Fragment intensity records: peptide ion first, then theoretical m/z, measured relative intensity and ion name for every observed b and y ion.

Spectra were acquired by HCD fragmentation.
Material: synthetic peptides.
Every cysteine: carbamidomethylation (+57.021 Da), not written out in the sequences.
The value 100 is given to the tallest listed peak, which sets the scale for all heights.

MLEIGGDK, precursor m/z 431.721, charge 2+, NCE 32
147.11 ... 22 y1; 245.13 ... 35 b2; 262.14 ... 20 y2; 319.16 ... 22 y3; 366.20 ... 1 y7 2+;
374.17 ... 11 b3; 376.18 ... 97 y4; 489.27 ... 68 y5; 601.30 ... 10 b6; 618.31 ... 100 y6;
731.39 ... 61 y7

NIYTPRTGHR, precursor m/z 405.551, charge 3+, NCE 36
175.12 ... 100 y1; 228.13 ... 4 b2; 312.18 ... 7 y2; 313.68 ... 2 y5 2+; 362.20 ... 72 y6 2+;
369.20 ... 8 y3; 412.73 ... 43 y7 2+; 452.24 ... 3 b8 2+; 470.25 ... 25 y4; 494.26 ... 77 y8 2+;
550.80 ... 3 y9 2+; 723.40 ... 3 y6

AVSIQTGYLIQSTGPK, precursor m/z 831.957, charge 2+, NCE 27
171.11 ... 22 b2; 244.17 ... 5 y2; 258.14 ... 45 b3; 301.19 ... 13 y3; 371.23 ... 12 b4;
402.23 ... 9 y4; 489.27 ... 24 y5; 499.29 ... 10 b5; 600.34 ... 11 b6; 617.33 ... 39 y6;
646.85 ... 16 y12 2+; 657.36 ... 3 b7; 703.39 ... 7 y13 2+; 730.41 ... 42 y7; 746.90 ... 4 y14 2+;
820.42 ... 5 b8; 843.49 ... 44 y8; 933.50 ... 3 b9; 1006.56 ... 28 y9; 1046.59 ... 3 b10;
1063.58 ... 86 y10; 1164.63 ... 100 y11; 1174.65 ... 1 b11; 1292.68 ... 68 y12; 1405.77 ... 5 y13;
1492.80 ... 12 y14

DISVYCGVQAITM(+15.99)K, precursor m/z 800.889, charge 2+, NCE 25
147.11 ... 5 y1; 229.12 ... 25 b2; 294.15 ... 8 y2; 316.15 ... 24 b3; 395.20 ... 52 y3;
415.22 ... 16 b4; 508.28 ... 14 y4; 512.25 ... 8 y9 2+; 578.28 ... 8 b5; 579.32 ... 17 y5;
593.78 ... 31 y10 2+; 686.83 ... 15 y12 2+; 707.38 ... 25 y6; 738.31 ... 4 b6; 795.33 ... 3 b7;
806.44 ... 7 y7; 863.47 ... 47 y8; 894.40 ... 7 b8; 1022.46 ... 3 b9; 1023.50 ... 66 y9;
1093.50 ... 9 b10; 1186.56 ... 100 y10; 1206.58 ... 7 b11; 1285.63 ... 13 y11; 1372.66 ... 17 y12

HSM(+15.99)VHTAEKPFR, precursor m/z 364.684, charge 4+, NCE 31
175.12 ... 41 y1; 210.12 ... 42 y3 2+; 225.10 ... 9 b2; 304.63 ... 12 b5 2+; 322.19 ... 46 y2;
329.18 ... 2 y8 3+; 355.16 ... 13 b6 2+; 372.13 ... 4 b3; 374.21 ... 5 y6 2+; 390.68 ... 6 b7 2+;
419.24 ... 100 y3; 424.73 ... 7 y7 2+; 455.20 ... 3 b8 2+; 471.20 ... 8 b4; 493.26 ... 5 y8 2+;
542.80 ... 2 y9 2+; 547.34 ... 9 y4; 608.26 ... 4 b5; 676.38 ... 6 y5; 747.41 ... 4 y6;
848.46 ... 3 y7

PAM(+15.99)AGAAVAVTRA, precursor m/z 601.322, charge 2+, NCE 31
169.10 ... 51 b2; 246.16 ... 4 y2; 316.13 ... 85 b3; 347.20 ... 17 y3; 387.17 ... 34 b4;
444.19 ... 11 b5; 446.27 ... 17 y4; 515.23 ... 15 b6; 517.31 ... 47 y5; 552.80 ... 6 y12 2+;
556.80 ... 6 b12 2+; 586.27 ... 13 b7; 616.38 ... 45 y6; 685.33 ... 6 b8; 687.41 ... 60 y7;
756.37 ... 4 b9; 758.45 ... 32 y8; 815.47 ... 100 y9; 886.51 ... 96 y10; 1033.55 ... 30 y11;
1104.58 ... 17 y12

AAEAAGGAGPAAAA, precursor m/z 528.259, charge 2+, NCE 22
143.08 ... 6 b2; 161.09 ... 27 y2; 232.13 ... 5 y3; 272.12 ... 9 b3; 343.16 ... 10 b4;
400.22 ... 4 y5; 414.20 ... 20 b5; 457.24 ... 10 y6; 471.22 ... 5 b6; 528.28 ... 100 y7;
585.30 ... 4 y8; 599.28 ... 10 b8; 642.32 ... 14 y9; 656.30 ... 6 b9; 713.36 ... 6 y10;
753.35 ... 3 b10; 784.39 ... 3 y11; 824.39 ... 18 b11; 895.43 ... 35 b12; 966.46 ... 4 b13

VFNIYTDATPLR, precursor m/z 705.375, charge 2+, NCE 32
175.12 ... 6 y1; 247.14 ... 36 b2; 361.19 ... 67 b3; 385.26 ... 16 y3; 474.27 ... 6 b4;
486.30 ... 9 y4; 557.34 ... 33 y5; 637.33 ... 1 b5; 672.37 ... 19 y6; 773.42 ... 51 y7;
936.48 ... 100 y8; 1049.56 ... 21 y9; 1163.61 ... 28 y10; 1310.67 ... 2 y11

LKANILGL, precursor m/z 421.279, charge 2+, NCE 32
132.10 ... 88 y1; 189.12 ... 100 y2; 242.19 ... 13 b2; 302.21 ... 7 y3; 313.22 ... 10 b3;
427.27 ... 35 b4; 540.35 ... 57 b5; 653.43 ... 15 b6; 710.46 ... 8 b7; 728.47 ... 9 y7

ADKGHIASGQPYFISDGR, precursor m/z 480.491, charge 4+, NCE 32
175.12 ... 6 y1; 187.07 ... 4 b2; 232.14 ... 49 y2; 274.15 ... 3 y5 2+; 311.67 ... 2 b6 2+;
315.17 ... 1 b3; 322.50 ... 2 b10 3+; 347.17 ... 8 y3; 347.68 ... 1 y6 2+; 390.70 ... 5 b8 2+;
419.21 ... 8 b9 2+; 434.20 ... 59 y4; 477.74 ... 2 y8 2+; 483.24 ... 100 b10 2+; 509.25 ... 8 b5;
531.77 ... 19 b11 2+; 547.28 ... 56 y5; 578.30 ... 2 y16 3+; 613.30 ... 10 b12 2+; 613.79 ... 8 y11 2+;
622.33 ... 6 b6; 686.84 ... 3 b13 2+; 693.37 ... 6 b7; 694.35 ... 73 y6; 780.40 ... 2 b8;
837.42 ... 5 b9; 857.42 ... 3 y7; 954.47 ... 1 y8; 965.48 ... 15 b10